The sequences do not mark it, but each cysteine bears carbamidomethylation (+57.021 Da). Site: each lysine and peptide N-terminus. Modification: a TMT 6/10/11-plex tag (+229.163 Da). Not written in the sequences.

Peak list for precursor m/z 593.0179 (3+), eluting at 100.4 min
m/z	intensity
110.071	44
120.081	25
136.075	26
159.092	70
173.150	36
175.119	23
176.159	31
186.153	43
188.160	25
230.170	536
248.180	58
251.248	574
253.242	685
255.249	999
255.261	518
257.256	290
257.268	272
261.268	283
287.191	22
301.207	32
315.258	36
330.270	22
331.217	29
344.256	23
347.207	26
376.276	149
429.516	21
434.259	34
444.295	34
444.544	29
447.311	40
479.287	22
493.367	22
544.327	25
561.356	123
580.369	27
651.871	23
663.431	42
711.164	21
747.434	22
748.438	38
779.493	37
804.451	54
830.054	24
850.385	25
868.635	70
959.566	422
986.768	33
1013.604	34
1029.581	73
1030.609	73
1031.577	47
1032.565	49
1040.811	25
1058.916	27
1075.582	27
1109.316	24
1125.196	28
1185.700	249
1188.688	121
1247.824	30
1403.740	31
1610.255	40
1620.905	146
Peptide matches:
  AKWDAWNAK (90%)
Modifications: only the fixed ones
Elemental formula: C75[13C]12H132N17[15N]3O19
Calculated mass: 1776.0291 Da
Mass error: +1.5 ppm
Intensity explained: 21%
Taxon: Cyprinodon variegatus
Neutral mass: 1776.032 Da
Peak assignments: immonium W at 159.09; whole tag at 230.17; b1 at 301.21; y1 at 376.28; y2 at 447.31; y3-NH3 at 544.33; y3 at 561.36; y4 at 747.43; b4 at 959.57; b5 at 1030.61

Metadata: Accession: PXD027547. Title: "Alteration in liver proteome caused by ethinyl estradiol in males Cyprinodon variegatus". The sample comes from Cyprinodon variegatus. Sample details: run type: fraction series; material: liver; sex: male; TMT mix: 5 ethinyl estradiol 100 ng/L pools and 5 solvent control (DMSO) pools; time: 7 days exposure. Enzyme: trypsin. MS/MS acquired on LTQ Orbitrap Elite.